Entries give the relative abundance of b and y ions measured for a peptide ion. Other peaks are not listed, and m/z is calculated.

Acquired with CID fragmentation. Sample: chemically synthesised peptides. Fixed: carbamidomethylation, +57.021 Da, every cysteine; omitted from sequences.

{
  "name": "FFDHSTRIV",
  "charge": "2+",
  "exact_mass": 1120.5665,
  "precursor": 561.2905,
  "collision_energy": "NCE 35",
  "m_z": [231.170,295.144,317.635,356.709,368.158,387.271,410.171,414.222,446.209,488.319,502.751,547.230,575.351,634.262,712.410,827.437,891.411],
  "height": [64,129,64,677,129,129,161,870,999,902,967,258,999,129,580,677,97],
  "ion": ["y2","b2","b5^2+","y6^2+","b6^2+","y3","b3","y7^2+","b7^2+","y4","b8^2+","b4","y5","b5","y6","y7","b7"]
}

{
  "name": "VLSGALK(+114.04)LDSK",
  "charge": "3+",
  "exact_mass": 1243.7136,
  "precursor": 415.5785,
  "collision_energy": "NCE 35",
  "m_z": [213.160,234.145,300.192,349.172,352.701,392.240,409.243,428.250,444.761,448.782,462.256,473.272,506.295,516.788,541.334,573.330,704.394],
  "height": [170,160,20,60,40,20,170,20,20,10,100,40,100,999,30,160,20],
  "ion": ["b2","y2","b3","y3","y5^2+","b7^2+","y6^2+","b5","y7^2+","b8^2+","y4","y8^2+","b9^2+","y9^2+","b6","y10^2+","y5"]
}

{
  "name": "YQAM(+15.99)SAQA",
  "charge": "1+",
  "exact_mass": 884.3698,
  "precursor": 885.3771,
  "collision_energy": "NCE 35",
  "m_z": [292.129,363.166,376.183,510.202,523.218,594.255,597.234,668.271,796.329],
  "height": [20,30,10,140,70,300,80,609,999],
  "ion": ["b2","b3","y4","b4","y5","y6","b5","b6","b7"]
}

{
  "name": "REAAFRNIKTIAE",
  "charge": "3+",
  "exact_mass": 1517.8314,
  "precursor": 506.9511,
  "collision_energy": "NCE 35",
  "m_z": [148.060,219.098,286.151,332.182,366.201,423.222,428.225,433.229,479.764,543.812,546.314,561.324,575.294,594.336,617.351,650.878,674.408,681.872,686.396,788.451],
  "height": [42,270,42,21,125,83,166,21,375,687,42,42,21,208,62,666,42,62,999,21],
  "ion": ["y1","y2","b2","y3","b6^2+","b7^2+","b4","y4","b8^2+","b9^2+","y9^2+","y5","b5","b10^2+","y11^2+","b11^2+","y6","y12^2+","b12^2+","y7"]
}

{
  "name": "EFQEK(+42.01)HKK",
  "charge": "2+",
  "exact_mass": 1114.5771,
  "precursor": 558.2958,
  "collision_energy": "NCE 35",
  "m_z": [275.208,277.118,291.690,352.666,405.177,412.267,420.240,421.196,485.243,493.775,534.219,582.372,704.325,711.415,839.473,841.384,969.479,986.542],
  "height": [230,30,10,30,80,410,330,200,390,999,160,410,70,450,250,260,689,50],
  "ion": ["y2","b2","y4^2+","b5^2+","b3","y3","y6^2+","b6^2+","b7^2+","y7^2+","b4","y4","b5","y5","y6","b6","b7","y7"]
}

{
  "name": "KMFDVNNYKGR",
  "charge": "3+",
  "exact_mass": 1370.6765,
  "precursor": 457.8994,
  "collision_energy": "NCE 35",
  "m_z": [175.119,180.621,204.109,232.140,260.143,261.623,262.153,311.157,319.174,360.235,368.178,376.196,407.211,425.730,483.244,506.731,522.238,523.299,556.778,570.779,599.290,621.307,622.298,637.342,735.349,751.385,850.453,965.480,1012.456],
  "height": [90,20,60,869,130,100,30,100,679,80,360,330,170,999,70,80,849,290,230,210,100,679,769,709,490,150,20,30,60],
  "ion": ["y1","y3^2+","b3^2+","y2","b2","b4^2+","y4^2+","b5^2+","y5^2+","y3","b6^2+","y6^2+","b3","y7^2+","y8^2+","b8^2+","b4","y4","y9^2+","b9^2+","b10^2+","b5","y10^2+","y5","b6","y6","y7","y8","b8"]
}

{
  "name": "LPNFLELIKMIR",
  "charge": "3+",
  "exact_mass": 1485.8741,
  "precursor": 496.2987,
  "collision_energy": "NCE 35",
  "m_z": [211.144,387.257,419.243,451.778,508.320,547.338,581.854,638.876,687.402,714.382,827.466],
  "height": [43,87,65,22,65,43,174,434,999,22,22],
  "ion": ["b2","y6^2+","y3","y7^2+","y8^2+","y4","y9^2+","y10^2+","y11^2+","b6","b7"]
}

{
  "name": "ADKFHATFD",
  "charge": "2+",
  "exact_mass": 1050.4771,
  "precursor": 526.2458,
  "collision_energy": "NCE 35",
  "m_z": [187.071,231.621,281.113,300.150,315.166,335.669,369.166,382.161,386.193,433.214,453.198,459.727,462.235,490.727,590.257,599.294,670.331,737.325,771.378,865.420,918.447,980.447],
  "height": [65,26,869,39,65,39,26,156,246,714,311,999,337,285,376,895,610,311,739,169,78,26],
  "ion": ["b2","b4^2+","y2","b5^2+","b3","b6^2+","y6^2+","y3","b7^2+","y7^2+","y4","b8^2+","b4","y8^2+","y5","b5","b6","y6","b7","y7","b8","y8"]
}

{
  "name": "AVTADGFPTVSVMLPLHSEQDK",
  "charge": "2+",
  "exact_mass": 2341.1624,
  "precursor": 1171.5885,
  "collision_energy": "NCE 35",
  "m_z": [458.225,519.241,606.273,662.314,692.350,741.885,743.332,840.935,856.416,860.415,914.469,942.980,953.469,959.483,1000.493,1036.012,1046.515,1066.553,1086.536,1098.536,1145.584,1197.593,1276.624,1296.662,1383.694,1389.708,1482.762,1583.810,1680.863,1736.904,1823.936,1827.931,1884.952,1952.979],
  "height": [20,20,90,80,30,10,120,250,30,20,80,569,999,40,60,70,20,290,150,30,20,300,30,140,569,50,80,50,959,70,20,20,50,20],
  "ion": ["b5","y4","y5","b7","y12^2+","y13^2+","y6","y15^2+","y7","b9","y16^2+","y17^2+","y8","b10","y18^2+","y19^2+","b11","y9","y20^2+","b21^2+","b12","y10","b13","y11","y12","b14","y13","y14","y15","b17","b18","y16","y17","b19"]
}